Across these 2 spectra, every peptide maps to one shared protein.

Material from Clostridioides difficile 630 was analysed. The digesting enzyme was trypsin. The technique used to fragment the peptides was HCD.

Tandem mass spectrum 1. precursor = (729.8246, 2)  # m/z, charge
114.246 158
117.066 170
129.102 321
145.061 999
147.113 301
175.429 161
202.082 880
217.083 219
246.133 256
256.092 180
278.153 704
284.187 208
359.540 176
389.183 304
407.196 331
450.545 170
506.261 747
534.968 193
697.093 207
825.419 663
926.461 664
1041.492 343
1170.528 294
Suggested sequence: SGGSEDTGYVVEMK
Confidence in the match: 0.99
Other candidates: nothing close
Assigned peaks:
114.246 158 [unassigned]
117.066 170 [a2]
129.102 321 [y1-H2O]
145.061 999 [b2]
147.113 301 [y1]
175.429 161 [unassigned]
202.082 880 [b3]
217.083 219 [int. SE]
246.133 256 [unassigned]
256.092 180 [unassigned]
278.153 704 [y2]
284.187 208 [unassigned]
359.540 176 [unassigned]
389.183 304 [y3-H2O]
407.196 331 [y3]
450.545 170 [unassigned]
506.261 747 [y4]
534.968 193 [unassigned]
697.093 207 [unassigned]
825.419 663 [y7]
926.461 664 [y8]
1041.492 343 [y9]
1170.528 294 [y10]

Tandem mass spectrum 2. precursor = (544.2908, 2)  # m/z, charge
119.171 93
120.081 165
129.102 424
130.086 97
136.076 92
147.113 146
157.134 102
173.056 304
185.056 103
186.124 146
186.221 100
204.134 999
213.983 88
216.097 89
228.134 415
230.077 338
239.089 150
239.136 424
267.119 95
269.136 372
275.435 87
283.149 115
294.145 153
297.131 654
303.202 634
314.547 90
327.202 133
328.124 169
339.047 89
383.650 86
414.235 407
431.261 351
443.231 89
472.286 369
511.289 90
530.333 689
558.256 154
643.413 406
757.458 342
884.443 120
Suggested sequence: DGGTNLVQVGK
Confidence in the match: 0.99
Other candidates: nothing close
Assigned peaks:
119.171 93 [unassigned]
120.081 165 [unassigned]
129.102 424 [y1-H2O]
130.086 97 [y1-NH3]
136.076 92 [unassigned]
147.113 146 [y1]
157.134 102 [unassigned]
173.056 304 [b2]
185.056 103 [unassigned]
186.124 146 [y2-H2O]
186.221 100 [unassigned]
204.134 999 [y2]
213.983 88 [unassigned]
216.097 89 [int. TN]
228.134 415 [int. NL]
230.077 338 [b3]
239.089 150 [unassigned]
239.136 424 [unassigned]
267.119 95 [unassigned]
269.136 372 [unassigned]
275.435 87 [unassigned]
283.149 115 [unassigned]
294.145 153 [unassigned]
297.131 654 [unassigned]
303.202 634 [y3]
314.547 90 [unassigned]
327.202 133 [int. NLV]
328.124 169 [unassigned]
339.047 89 [unassigned]
383.650 86 [unassigned]
414.235 407 [y4-NH3]
431.261 351 [y4]
443.231 89 [unassigned]
472.286 369 [unassigned]
511.289 90 [unassigned]
530.333 689 [y5]
558.256 154 [b6]
643.413 406 [y6]
757.458 342 [y7]
884.443 120 [b9]

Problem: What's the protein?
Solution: Precursor of the S-layer proteins (slpA, Q183M8).

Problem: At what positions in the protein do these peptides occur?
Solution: SGGSEDTGYVVEMK (180-193), DGGTNLVQVGK (693-703).

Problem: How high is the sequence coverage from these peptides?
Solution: Covered: 25 of 719 residues = 3%.